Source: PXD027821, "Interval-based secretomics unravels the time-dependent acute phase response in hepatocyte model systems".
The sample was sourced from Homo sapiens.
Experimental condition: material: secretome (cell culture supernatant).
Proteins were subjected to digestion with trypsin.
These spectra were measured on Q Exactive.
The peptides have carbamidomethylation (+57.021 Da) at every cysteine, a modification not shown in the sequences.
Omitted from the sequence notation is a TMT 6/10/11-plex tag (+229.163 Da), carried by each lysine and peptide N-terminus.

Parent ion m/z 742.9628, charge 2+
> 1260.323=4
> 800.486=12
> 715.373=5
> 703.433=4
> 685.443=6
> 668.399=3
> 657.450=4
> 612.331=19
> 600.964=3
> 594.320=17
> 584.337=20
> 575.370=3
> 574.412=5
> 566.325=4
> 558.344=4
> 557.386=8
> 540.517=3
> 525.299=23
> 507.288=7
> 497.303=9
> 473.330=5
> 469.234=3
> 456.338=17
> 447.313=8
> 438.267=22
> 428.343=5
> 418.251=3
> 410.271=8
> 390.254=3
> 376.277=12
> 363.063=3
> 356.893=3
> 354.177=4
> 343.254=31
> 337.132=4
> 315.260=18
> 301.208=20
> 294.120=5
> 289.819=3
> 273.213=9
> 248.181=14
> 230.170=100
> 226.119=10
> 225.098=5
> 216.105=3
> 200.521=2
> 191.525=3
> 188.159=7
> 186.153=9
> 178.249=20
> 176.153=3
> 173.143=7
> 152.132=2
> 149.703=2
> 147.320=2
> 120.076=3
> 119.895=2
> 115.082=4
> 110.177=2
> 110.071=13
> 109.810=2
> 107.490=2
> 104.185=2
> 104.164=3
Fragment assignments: 230.170 = whole tag; 315.260 = a1; 343.254 = b1; 354.177 = internal-QPQ; 376.277 = y1; 428.343 = a2; 447.313 = y2; 456.338 = b2; 557.386 = b3; 558.344 = y3-NH3; 575.370 = y3; 657.450 = a4; 685.443 = b4; 703.433 = y4; 800.486 = y5
Likeliest peptide: LLTQPQQAK 99%
PTMs: only the fixed ones | Molecular formula: C61[13C]8H119N15[15N]2O18 | Error: -1.2 ppm | Cleavages seen: 8 of 8 | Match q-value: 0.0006 | Organism: Homo sapiens | Neutral mass: 1483.911 Da